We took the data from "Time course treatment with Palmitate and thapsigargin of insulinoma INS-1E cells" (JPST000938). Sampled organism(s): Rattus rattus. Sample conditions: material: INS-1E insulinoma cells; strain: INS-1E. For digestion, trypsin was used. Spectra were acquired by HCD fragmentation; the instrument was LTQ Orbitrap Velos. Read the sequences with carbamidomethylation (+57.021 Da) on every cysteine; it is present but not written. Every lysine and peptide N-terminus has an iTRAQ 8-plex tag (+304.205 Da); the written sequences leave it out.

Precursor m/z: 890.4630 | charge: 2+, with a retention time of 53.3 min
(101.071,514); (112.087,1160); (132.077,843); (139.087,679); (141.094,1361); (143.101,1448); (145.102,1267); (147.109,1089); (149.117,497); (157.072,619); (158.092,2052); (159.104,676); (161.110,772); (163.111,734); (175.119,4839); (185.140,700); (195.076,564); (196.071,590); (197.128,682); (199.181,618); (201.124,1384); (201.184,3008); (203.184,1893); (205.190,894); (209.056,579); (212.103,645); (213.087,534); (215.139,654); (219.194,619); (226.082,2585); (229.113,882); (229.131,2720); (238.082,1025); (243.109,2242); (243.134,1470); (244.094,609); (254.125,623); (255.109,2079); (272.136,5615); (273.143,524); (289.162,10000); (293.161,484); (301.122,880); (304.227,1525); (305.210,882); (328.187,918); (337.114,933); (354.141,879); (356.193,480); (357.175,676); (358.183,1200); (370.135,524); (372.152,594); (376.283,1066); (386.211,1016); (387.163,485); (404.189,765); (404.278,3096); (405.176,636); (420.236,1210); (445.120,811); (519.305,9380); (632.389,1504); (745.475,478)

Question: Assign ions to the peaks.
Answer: 289.162: y_2; 519.305: b_2; 272.136: y_2-NH3; 175.119: y_1; 404.278: b_1; 226.082: int. EN-H2O; 243.109: int. NQ; 158.092: y_1-NH3; 632.389: b_3; 243.134: int. LE; 112.087: imm R-NH3; 376.283: a_1; 305.210: tag ion; 354.141: int. ENQ-H2O; 404.189: y_3; 357.175: int. LEN; 215.139: int. LE-CO; 244.094: int. EN; 372.152: int. ENQ; 273.143: y_2-NH3 isotope; 101.071: imm Q; 387.163: y_3-NH3; 356.193: int. NQL; 745.475: b_4

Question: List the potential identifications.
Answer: VDILENQLM[+15.9949]DNR, very strong

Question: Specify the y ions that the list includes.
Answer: y1, y2 and y3.

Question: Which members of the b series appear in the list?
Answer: b1, b2, b3 and b4.

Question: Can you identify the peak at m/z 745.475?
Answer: mz=745.475; ion=b_4; description=the first 4 residues (VDIL), charge 1+